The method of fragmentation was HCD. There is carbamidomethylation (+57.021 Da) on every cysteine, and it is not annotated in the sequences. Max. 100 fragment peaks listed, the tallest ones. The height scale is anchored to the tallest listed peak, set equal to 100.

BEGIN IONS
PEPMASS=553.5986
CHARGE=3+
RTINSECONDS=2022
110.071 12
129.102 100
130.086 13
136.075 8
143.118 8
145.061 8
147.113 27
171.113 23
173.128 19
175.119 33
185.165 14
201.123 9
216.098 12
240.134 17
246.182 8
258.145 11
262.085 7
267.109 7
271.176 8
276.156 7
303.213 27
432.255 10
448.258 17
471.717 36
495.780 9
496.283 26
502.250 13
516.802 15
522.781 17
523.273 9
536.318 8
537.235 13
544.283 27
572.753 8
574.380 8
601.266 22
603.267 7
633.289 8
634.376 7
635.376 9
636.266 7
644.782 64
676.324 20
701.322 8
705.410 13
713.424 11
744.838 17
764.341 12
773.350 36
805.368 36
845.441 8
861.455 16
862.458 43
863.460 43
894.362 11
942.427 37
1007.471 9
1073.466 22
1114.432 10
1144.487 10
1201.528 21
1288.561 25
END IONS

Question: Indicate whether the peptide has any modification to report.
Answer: No modifications to list.

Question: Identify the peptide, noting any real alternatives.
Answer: IGSISGAMHEEDEKR [99%]

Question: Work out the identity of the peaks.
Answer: immonium H 110.071, a2 143.118, int. GS 145.061, b2 171.113, int. SI-CO 173.128, y1 175.119, int. SI 201.123, int. SGA 216.098, b3-H2O 240.134, b3 258.145, int. HE 267.109, y2 303.213, y3 432.255, y7++ 471.717, y8++ 537.235, y9++ 572.753, y10++ 601.266, y11-NH3++ 636.266, y11++ 644.782, y5 676.324, y12++ 701.322, y13++ 744.838, y14-H2O++ 764.341, y14++ 773.350, y6 805.368, y7 942.427, y8 1073.466, y10 1201.528, y11 1288.561

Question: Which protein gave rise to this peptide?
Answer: Exportin-1 (XPO1, O14980), residues 501 to 515.

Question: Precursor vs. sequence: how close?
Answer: Theoretical m/z = 553.5983, thus error = +0.6 ppm.

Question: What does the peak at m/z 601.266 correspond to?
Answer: m/z 601.266 is y10++: the last 10 residues (GAMHEEDEKR), charge 2+.